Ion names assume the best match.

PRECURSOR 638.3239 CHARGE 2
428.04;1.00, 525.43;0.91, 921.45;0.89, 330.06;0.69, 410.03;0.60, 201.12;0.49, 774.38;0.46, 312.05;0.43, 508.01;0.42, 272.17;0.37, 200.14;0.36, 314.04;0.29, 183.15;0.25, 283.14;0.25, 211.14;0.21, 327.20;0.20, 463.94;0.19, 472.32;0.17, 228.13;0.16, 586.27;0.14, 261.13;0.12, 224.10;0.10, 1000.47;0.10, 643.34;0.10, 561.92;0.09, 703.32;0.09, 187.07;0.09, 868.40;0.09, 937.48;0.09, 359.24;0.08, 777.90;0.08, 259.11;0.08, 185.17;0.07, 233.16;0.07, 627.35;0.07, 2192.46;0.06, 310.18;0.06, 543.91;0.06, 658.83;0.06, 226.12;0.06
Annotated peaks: y2 +PR (272.17); y5 +EIE (643.34); y6 +M (774.38); y7 +F (921.45); b3-H2O (224.10)
Assignment: GSPLFMEIEPR [fairly confident]
Modified residues: none
Chemical formula: C57H90N14O17S
Share of listed intensity explained: 19%
Neutral mass: 1274.633 Da
Order taken from the database: G1-L4, E7-E9, P10-R11

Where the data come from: Proteolytic enzyme: trypsin.